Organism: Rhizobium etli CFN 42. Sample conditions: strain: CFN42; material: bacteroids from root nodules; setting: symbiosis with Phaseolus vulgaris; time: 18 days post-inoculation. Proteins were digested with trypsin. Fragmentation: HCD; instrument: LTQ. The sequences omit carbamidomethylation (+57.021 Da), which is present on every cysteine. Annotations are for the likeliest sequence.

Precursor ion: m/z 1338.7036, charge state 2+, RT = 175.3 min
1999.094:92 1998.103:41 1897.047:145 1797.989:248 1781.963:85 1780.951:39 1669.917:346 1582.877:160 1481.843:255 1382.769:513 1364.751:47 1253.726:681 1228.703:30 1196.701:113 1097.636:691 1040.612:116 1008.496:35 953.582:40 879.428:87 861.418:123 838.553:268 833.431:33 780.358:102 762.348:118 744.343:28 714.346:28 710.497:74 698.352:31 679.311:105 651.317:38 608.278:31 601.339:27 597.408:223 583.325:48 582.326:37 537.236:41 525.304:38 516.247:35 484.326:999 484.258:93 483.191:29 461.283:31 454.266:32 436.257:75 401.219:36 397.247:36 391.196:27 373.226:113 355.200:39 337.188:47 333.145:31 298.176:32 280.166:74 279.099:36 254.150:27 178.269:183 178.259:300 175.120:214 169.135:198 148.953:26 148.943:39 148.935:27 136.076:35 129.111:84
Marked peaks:
- y1, 175.120
- y4, 484.326
- y5, 597.408
- y6, 710.497
- y7, 838.553
- y8, 953.582
- y9, 1040.612
- y10, 1097.636
- y11, 1196.701
- y12, 1253.726
- y13, 1382.769
- y14, 1481.843
- y15, 1582.877
- y16, 1669.917
- y17, 1797.989
- y18, 1897.047
- y19, 1998.103
- b2, 279.099
- b4, 483.191
- b6, 679.311
- b7, 780.358
- b8, 879.428
- y13-H2O, 1364.751
- y17-NH3, 1780.951
- b7-H2O, 762.348
- b8-H2O, 861.418
- a6, 651.317
- internal-GPV, 254.150
- internal-PVT-H2O, 280.166
- internal-PVT, 298.176
- internal-GPVT, 355.200
- internal-PVTV, 397.247
- internal-FGPV, 401.219
- internal-PVTVQ, 525.304
- imm Y, 136.076
- y19+i, 1999.094
Rank 1: YDFGPVTVQSTVEGVGSDQLLPLVR
ID confidence: confident, 99%
Matched intensity: 78%
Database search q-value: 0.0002
Observed mass: 2675.393 Da
Order not shown by the fragments: Y1-D2, F3-G4, P5-V6, P22-V24